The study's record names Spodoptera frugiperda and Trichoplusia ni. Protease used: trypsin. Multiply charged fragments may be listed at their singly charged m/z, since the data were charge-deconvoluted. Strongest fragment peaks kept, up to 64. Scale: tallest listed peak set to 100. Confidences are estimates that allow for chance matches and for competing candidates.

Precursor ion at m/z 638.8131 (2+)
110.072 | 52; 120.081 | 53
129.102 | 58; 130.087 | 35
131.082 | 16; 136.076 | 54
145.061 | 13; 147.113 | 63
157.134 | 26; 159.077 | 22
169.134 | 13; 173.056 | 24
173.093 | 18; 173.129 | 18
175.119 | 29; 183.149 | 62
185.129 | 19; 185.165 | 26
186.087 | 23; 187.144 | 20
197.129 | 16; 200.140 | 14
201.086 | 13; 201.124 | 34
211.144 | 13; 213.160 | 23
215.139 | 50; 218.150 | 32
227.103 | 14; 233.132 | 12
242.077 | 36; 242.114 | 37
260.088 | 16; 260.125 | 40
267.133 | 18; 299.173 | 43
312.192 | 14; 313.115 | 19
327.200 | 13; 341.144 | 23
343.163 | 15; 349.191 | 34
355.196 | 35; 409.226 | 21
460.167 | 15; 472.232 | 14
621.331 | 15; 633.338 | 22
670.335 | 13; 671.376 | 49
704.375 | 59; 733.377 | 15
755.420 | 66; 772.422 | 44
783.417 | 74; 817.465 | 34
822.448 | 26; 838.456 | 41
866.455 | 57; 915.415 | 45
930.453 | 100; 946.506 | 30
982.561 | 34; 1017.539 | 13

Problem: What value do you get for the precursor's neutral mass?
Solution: The calculation (m/z − 1.00728) × 2 returns 1275.612 Da.

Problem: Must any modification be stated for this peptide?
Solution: Yes, this peptide carries deamidation on N1.

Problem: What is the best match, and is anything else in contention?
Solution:
* N(+0.98)GSAEIANAVMAK | 0.98

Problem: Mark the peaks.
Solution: y1 147.113, y2 218.150, y3 349.191, y6 633.338, y7 704.375, y8 817.465, y9 946.506, y10 1017.539, b2 173.056, b3 260.088, b5 460.167, y1-H2O 129.102, y1-NH3 130.087, y2-H2O 200.140, y2-NH3 201.124, b3-H2O 242.077, b4-H2O 313.115, a2 145.061, int IAN 299.173

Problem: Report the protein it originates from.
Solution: Pre-mRNA-processing factor 6 (SFRICE_002178, A0A2H1W4Y1, Spodoptera frugiperda), residues 778 to 790; the same sequence is also encoded elsewhere (other genes: 2).

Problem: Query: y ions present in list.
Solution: y1, y2, y3, y6, y7, y8, y9 and y10.

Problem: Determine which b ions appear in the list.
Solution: b2, b3 and b5.